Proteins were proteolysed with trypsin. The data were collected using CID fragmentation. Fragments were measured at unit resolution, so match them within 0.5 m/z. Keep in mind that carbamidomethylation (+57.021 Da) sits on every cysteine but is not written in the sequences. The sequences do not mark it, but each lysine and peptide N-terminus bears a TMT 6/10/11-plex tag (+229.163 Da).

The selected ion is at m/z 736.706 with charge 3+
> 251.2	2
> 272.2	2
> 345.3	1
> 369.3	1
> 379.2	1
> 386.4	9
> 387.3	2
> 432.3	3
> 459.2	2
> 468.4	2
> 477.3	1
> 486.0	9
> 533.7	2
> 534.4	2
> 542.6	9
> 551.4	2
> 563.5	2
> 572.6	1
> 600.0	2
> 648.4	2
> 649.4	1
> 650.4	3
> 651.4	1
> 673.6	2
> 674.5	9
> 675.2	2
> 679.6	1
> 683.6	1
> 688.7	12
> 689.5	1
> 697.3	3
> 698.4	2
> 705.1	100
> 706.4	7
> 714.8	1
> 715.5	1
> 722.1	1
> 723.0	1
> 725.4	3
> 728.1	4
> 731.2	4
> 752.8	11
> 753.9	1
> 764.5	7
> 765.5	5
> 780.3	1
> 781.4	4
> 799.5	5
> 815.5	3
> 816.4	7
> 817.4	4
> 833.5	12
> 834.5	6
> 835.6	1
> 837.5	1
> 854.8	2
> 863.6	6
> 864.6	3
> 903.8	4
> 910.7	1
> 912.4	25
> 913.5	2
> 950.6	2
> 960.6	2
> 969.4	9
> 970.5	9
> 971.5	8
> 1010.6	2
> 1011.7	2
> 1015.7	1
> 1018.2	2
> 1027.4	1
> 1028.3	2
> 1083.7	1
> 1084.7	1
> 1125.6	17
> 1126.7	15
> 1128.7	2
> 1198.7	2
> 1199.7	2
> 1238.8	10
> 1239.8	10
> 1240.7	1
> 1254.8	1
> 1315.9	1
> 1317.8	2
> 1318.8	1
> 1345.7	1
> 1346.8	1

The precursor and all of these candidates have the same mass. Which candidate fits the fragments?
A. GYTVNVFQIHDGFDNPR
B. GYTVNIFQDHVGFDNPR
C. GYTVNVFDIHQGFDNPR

C, that is, GYTVNVFDIHQGFDNPR.

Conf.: 99%
Peak labels: y3 at 386.4; y3+i at 387.3; y8²⁺ at 486.0; y9²⁺ at 542.6; b4 at 650.4; b4+i at 651.4; y11²⁺ at 673.6; b10²⁺ at 688.7; b11²⁺ at 752.8; b5 at 764.5; y7-H2O at 815.5; y7-NH3 at 816.4; y7-NH3+i at 817.4; y7 at 833.5; y7+i at 834.5; b13²⁺ at 854.8; b6 at 863.6; b6+i at 864.6; b14²⁺ at 912.4; b15²⁺ at 969.4; b7 at 1010.6; b8 at 1125.6; b8+i at 1126.7; y10 at 1198.7; y10+i at 1199.7; b9 at 1238.8; b9+i at 1239.8